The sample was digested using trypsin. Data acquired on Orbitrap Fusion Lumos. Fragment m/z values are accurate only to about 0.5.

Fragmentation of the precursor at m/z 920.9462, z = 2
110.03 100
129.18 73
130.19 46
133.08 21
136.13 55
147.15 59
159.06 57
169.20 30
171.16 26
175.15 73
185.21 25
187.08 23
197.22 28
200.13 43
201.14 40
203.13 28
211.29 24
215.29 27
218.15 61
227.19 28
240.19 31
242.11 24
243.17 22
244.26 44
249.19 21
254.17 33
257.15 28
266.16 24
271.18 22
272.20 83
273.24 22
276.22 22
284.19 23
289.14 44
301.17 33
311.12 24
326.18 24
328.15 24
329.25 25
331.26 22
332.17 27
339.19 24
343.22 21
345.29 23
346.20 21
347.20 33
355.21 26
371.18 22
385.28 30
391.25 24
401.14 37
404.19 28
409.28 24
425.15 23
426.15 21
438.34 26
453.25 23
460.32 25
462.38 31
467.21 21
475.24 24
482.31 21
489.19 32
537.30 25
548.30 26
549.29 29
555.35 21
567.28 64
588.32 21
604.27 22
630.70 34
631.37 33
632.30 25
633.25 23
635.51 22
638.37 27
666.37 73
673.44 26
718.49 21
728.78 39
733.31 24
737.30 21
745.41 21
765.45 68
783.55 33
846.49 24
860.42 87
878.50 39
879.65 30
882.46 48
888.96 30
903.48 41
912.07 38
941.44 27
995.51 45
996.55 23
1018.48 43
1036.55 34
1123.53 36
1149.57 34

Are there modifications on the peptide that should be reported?
Yes, report carbamidomethylation on C15.

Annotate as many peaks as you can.
110.03 imm. H | 200.13 y2-H2O | 218.15 y2 | 301.17 b4 | 328.15 y3-H2O | 346.20 y3 | 438.34 b5 | 549.29 b6-H2O | 567.28 b6 | 604.27 y5-NH3 | 638.37 a7 | 666.37 b7 | 765.45 b8 | 878.50 b9 | 912.07 prec-H2O^2 | 1036.55 b11 | 1149.57 b12

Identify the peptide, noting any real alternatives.
GGVSHEVVLSAIADC(+57.02)QQA
Estimated confidence: 0.99